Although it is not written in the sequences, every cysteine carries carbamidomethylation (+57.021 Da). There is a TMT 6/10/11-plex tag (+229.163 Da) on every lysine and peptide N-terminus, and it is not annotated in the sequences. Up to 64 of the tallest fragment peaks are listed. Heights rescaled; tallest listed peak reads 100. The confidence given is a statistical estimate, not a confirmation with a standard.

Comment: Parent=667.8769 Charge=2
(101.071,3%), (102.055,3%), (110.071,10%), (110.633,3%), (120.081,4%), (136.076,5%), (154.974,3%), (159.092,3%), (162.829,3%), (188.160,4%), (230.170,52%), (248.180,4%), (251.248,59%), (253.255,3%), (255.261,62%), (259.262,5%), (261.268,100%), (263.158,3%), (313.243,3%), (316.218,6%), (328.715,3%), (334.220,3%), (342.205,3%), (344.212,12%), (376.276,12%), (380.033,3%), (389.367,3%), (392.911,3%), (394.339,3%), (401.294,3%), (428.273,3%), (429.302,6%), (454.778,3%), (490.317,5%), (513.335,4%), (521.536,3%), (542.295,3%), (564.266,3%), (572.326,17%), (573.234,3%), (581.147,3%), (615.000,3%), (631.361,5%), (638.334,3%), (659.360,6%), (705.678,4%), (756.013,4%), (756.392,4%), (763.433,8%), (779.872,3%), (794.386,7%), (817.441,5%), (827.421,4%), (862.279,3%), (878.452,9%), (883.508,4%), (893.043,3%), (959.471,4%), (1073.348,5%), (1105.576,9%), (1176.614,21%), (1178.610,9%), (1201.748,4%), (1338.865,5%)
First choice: NLDSWNK
Confidence in the match: high
Elemental formula: C54[13C]8H97N13[15N]2O17; Calculated mass: 1333.7396 Da; Precursor error: -0.3 ppm; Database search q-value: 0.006; Taxon: Mytilus galloprovincialis; Residues the ladder does not order: none
Labelled peaks: 376.276 -> y1 | 490.317 -> y2 | 763.433 -> y4 | 878.452 -> y5 | 344.212 -> b1 | 572.326 -> b3 | 659.360 -> b4 | 959.471 -> b6 | 827.421 -> b5-H2O | 316.218 -> a1 | 429.302 -> a2 | 631.361 -> a4 | 159.092 -> imm. W | 230.170 -> cleaved tag

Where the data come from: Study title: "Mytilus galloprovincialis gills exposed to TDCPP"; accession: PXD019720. Sample origin: Mytilus galloprovincialis. Conditions of this sample: run type: fraction series; material: gills; mixed conditions: control, solvent control (acetone) and TDCPP 10 µg/L at 7 and 28 days; extract: high pH reversed-phase peptide fraction; fraction: fraction 6. The sample was digested using trypsin. Analysis was carried out on LTQ Orbitrap Elite.